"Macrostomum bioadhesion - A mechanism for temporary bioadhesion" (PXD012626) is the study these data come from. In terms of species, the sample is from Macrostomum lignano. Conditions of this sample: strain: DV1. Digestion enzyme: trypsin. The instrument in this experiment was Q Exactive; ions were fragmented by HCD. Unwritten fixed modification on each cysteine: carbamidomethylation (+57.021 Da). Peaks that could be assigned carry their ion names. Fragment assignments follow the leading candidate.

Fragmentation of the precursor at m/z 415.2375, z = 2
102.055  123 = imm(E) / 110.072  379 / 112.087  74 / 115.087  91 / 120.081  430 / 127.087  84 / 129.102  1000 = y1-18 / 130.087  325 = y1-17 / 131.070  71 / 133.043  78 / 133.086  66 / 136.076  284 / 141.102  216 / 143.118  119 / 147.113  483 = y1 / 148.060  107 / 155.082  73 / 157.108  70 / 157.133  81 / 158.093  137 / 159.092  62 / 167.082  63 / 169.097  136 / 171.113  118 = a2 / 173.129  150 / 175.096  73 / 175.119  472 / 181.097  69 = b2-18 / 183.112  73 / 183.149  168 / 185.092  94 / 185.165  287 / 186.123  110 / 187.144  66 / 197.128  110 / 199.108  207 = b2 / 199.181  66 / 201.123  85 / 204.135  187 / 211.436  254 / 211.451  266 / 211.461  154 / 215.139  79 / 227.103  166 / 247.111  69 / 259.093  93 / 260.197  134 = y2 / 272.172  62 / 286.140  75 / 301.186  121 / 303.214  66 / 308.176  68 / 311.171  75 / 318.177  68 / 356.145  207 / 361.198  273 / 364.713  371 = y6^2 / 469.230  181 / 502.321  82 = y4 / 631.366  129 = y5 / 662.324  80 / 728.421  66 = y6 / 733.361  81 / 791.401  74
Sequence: TPEELIK, 99%
Chemical formula: C37H64N8O13
Precursor mass error: +1.4 ppm
Bond coverage: 5 of 6
Neutral mass: 828.460 Da